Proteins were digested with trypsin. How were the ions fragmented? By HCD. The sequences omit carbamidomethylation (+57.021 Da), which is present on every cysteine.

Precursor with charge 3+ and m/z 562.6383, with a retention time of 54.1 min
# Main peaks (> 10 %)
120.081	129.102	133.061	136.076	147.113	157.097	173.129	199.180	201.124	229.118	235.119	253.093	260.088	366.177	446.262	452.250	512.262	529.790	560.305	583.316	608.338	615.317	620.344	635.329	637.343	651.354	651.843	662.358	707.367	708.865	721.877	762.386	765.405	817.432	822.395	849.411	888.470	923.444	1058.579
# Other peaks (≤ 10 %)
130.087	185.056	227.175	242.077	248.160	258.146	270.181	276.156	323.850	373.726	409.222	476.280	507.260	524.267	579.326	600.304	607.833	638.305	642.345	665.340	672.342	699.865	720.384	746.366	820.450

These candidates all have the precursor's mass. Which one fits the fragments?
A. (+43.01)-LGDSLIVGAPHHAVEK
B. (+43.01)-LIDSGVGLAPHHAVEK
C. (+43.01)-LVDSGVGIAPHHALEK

Candidate B, (+43.01)-LIDSGVGLAPHHAVEK. b and y ions with a match: 12 for A, 17 for B and 4 for C.

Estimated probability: 99%
Peaks accounted for: y1+ (147.11), y2+ (276.16), y4+ (446.26), y5+ (583.32), y6+ (720.38), y7+ (817.43), y7++ (409.22), y8+ (888.47), y10+ (1058.58), y10++ (529.79), y11++ (579.33), y12++ (607.83), y13++ (651.35), y14++ (708.87), y15++ (765.41), b1+ (157.10), b2+ (270.18), y1-NH3+ (130.09), y2-H2O+ (258.15), y13-H2O++ (642.35), y14-H2O++ (699.87), a1+ (129.10), internal ID-CO (201.12), internal ID (229.12), internal PH (235.12), internal DSG-H2O (242.08), internal DSG (260.09)